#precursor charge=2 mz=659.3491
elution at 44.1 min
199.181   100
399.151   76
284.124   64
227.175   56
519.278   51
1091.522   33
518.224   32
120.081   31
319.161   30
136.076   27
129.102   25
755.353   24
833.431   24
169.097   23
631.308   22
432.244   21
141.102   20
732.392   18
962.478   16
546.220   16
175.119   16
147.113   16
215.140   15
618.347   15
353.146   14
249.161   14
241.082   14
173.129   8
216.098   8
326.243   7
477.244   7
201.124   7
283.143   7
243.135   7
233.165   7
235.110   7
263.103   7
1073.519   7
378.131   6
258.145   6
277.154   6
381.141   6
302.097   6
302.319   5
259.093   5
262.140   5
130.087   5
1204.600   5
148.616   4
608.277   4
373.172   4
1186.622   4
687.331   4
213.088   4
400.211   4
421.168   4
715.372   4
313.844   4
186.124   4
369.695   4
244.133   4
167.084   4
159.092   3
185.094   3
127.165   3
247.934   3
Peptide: ILEETNVSLGDK [0.99]
Error: +1.0 ppm; Cleavages seen: 11 of 11; Source protein: Transport and Golgi organization protein 1 homolog (Mia3, Q8BI84); Protein positions: 1298-1309; Order not shown by the fragments: none
Marked peaks: 199.18 a2, 227.18 b2, 519.28 y5, 1091.52 y10, 319.16 y3, 129.10 y1-H2O, 833.43 y8, 432.24 y4, 732.39 y7, 962.48 y9, 147.11 y1, 215.14 int(LE-CO), 618.35 y6, 241.08 int(EE-H2O), 173.13 int(SL-CO), 216.10 int(TN), 201.12 int(SL), 243.14 int(LE), 1073.52 y10-H2O, 258.15 int(SLG), 259.09 int(EE), 262.14 y2, 130.09 y1-NH3, 1204.60 y11, 373.17 int(SLGD)

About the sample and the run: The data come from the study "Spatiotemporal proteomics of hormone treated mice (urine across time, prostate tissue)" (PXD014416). Derived from Mus musculus. Sample conditions: material: prostate; treatment: untreated; time: 8 weeks. Proteins were digested with trypsin. The peptide ions were fragmented by HCD; the mass spectrometer was Q Exactive.